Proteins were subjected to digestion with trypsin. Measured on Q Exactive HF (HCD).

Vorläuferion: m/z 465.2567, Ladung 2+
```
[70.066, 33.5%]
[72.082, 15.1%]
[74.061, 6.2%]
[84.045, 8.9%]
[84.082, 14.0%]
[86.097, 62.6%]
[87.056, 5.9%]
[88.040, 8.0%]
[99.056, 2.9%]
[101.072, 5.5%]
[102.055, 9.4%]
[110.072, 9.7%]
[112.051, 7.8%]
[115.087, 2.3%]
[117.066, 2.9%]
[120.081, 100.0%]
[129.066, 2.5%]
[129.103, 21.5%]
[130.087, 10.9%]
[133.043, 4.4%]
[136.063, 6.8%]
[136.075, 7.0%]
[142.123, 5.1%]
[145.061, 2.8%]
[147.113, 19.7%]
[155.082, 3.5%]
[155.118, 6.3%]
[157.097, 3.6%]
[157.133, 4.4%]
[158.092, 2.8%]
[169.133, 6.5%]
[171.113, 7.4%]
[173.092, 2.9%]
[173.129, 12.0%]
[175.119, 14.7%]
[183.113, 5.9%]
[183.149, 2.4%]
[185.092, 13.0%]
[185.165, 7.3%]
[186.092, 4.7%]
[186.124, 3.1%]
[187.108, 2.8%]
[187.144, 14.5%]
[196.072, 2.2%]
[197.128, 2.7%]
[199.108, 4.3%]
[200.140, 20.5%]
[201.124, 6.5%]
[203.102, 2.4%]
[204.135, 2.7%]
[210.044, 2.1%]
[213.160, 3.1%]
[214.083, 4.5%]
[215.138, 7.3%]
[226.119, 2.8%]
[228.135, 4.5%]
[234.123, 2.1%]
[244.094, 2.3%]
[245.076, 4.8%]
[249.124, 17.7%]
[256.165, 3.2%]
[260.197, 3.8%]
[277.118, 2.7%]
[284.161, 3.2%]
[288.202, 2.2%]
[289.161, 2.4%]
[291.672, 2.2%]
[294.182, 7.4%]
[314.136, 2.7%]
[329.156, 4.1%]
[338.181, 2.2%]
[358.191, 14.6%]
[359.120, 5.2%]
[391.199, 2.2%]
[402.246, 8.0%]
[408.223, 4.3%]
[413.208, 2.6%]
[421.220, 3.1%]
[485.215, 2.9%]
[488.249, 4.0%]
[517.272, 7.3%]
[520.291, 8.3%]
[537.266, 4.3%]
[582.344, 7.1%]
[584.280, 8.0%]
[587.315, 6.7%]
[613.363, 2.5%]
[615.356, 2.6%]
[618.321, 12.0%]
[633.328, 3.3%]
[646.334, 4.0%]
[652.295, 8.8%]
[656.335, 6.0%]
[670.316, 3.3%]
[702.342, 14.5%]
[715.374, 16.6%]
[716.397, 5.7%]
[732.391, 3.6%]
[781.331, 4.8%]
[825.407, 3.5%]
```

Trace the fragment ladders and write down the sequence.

Precursor m/z 465.2567 at 2+ works out to 928.499 Da neutral mass.

y ladder as read from the C-terminus, with water plus a proton (19.018) as the base:
y1 175.119: +156.101 = R
y2 289.161: +114.042 = N
y3 402.246: +113.085 = L/I
y4 517.272: +115.026 = D
y5 618.321: +101.049 = T
y6 715.374: +97.053 = P
Between the last y ion and the whole peptide (MH+): 214.13 = perhaps L/I + T (order unknown)

Partial sequence: <gap 214.13>PTDLNR. L stands for leucine or isoleucine, which have the same mass.

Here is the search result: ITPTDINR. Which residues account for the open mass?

- IT: calculated 214.132, observed 214.13
Total: 928.498 Da calculated, 928.499 Da from the precursor.

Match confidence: very strong
Ion assignments:
| m/z | ion |
|---|---|
| 70.066 | imm. P |
| 74.061 | imm. T |
| 86.097 | imm. L/I |
| 87.056 | imm. N |
| 88.040 | imm. D |
| 158.092 | y1-17 |
| 175.119 | y1 |
| 187.144 | a2 |
| 197.128 | b2-18 |
| 215.138 | b2 |
| 289.161 | y2 |
| 294.182 | b3-18 |
| 314.136 | internal PTD |
| 358.191 | y6^2 |
| 402.246 | y3 |
| 517.272 | y4 |
| 618.321 | y5 |
| 715.374 | y6 |